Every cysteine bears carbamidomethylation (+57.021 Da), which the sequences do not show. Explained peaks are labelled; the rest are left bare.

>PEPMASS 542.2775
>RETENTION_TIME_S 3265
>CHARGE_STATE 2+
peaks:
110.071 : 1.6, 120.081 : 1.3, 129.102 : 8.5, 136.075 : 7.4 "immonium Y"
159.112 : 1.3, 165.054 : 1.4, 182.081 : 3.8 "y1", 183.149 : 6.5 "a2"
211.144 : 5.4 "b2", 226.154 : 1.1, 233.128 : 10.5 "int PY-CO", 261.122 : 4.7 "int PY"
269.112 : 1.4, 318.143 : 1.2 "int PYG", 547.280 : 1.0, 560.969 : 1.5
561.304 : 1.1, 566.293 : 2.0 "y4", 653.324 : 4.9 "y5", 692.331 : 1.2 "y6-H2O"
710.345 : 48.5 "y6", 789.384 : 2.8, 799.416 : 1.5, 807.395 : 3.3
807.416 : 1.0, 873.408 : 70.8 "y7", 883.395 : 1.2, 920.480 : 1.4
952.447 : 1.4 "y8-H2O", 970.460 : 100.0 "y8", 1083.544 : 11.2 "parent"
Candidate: LPYGSLRDY [99%]
Mods: none | Precursor error: +0.7 ppm | Protein: Tyrosine-protein kinase JAK2 (JAK2, O60674) | Location: 932-940

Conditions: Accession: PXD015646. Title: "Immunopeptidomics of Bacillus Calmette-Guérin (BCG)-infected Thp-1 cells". The peptides were not produced by a protease digestion step. The instrument in this experiment was Orbitrap Fusion Lumos.